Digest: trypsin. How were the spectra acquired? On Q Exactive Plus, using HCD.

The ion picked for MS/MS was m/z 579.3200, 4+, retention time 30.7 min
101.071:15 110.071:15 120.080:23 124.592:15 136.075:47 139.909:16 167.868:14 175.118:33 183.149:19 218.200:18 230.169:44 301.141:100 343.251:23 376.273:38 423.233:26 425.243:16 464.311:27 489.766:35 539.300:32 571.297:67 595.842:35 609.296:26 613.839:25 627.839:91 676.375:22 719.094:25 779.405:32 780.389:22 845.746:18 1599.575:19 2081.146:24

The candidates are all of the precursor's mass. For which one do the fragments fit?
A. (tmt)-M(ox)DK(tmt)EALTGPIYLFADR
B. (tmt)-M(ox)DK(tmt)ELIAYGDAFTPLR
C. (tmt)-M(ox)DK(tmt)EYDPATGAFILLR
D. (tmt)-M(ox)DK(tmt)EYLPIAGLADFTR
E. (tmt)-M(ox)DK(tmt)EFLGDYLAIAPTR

Final answer: D, (tmt)-M(ox)DK(tmt)EYLPIAGLADFTR. Matching b and y ions: 3 for A, 3 for B, 4 for C, 9 for D and 3 for E.

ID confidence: 0.99
Fragment matches:
175.118 → y1
423.233 → y3
609.296 → y5
779.405 → y7
425.243 → b3++
489.766 → b4++
571.297 → b5++
627.839 → b6++
676.375 → b7++
120.080 → immonium F
136.075 → immonium Y
230.169 → cleaved tag